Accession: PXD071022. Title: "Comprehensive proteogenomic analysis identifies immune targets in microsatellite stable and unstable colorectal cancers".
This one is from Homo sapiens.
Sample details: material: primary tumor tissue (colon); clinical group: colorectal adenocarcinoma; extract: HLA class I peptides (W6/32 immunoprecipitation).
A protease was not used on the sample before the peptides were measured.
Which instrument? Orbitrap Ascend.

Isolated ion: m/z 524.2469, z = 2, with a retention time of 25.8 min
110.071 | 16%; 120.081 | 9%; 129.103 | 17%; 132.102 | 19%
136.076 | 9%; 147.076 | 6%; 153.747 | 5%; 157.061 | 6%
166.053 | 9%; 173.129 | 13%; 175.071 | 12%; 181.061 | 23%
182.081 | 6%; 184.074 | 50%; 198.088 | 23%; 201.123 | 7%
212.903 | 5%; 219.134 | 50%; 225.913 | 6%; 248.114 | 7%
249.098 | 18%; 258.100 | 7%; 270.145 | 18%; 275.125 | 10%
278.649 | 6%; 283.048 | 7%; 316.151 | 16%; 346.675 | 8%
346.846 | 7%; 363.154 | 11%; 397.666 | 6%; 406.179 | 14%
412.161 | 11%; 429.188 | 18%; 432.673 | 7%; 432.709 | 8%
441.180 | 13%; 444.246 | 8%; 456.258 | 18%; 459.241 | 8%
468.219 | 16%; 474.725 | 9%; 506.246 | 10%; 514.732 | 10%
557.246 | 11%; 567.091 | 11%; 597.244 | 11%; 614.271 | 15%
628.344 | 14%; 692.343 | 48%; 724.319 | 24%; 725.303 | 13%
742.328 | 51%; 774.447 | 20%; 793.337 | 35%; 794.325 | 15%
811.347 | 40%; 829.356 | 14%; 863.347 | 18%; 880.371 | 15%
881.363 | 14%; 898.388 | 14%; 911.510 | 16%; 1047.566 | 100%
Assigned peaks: y_1 +I at 132.102, y_2 +S at 219.134, b_3 +QHY at 429.188, b_4 +Q at 557.246, b_5 +G at 614.271, b_6 +Q at 742.328, b_7 +S at 829.356, y_2-H2O at 201.123, b_2-H2O at 248.114, b_2-NH3 at 249.098, b_3-NH3 at 412.161, b_5-NH3 at 597.244, b_6-H2O at 724.319, b_6-NH3 at 725.303, b_6-NH3++ at 363.154, b_7-H2O at 811.347, b_7-H2O++ at 406.179, b_8-H2O at 898.388, immonium H at 110.071, immonium Y at 136.076
Sequences that fit:
1. QHYQGQSSI 0.99
Mods: none; Calculated monoisotopic mass: 1046.4781 Da; Mass error: +1.1 ppm; Bonds covered: 6 of 8; Protein: Calcium-responsive transactivator (SS18L1, O75177); Position in protein: 206-214; Organism: Homo sapiens; Observed mass: 1046.479 Da; Residues whose order the peaks leave open: Q1-Y3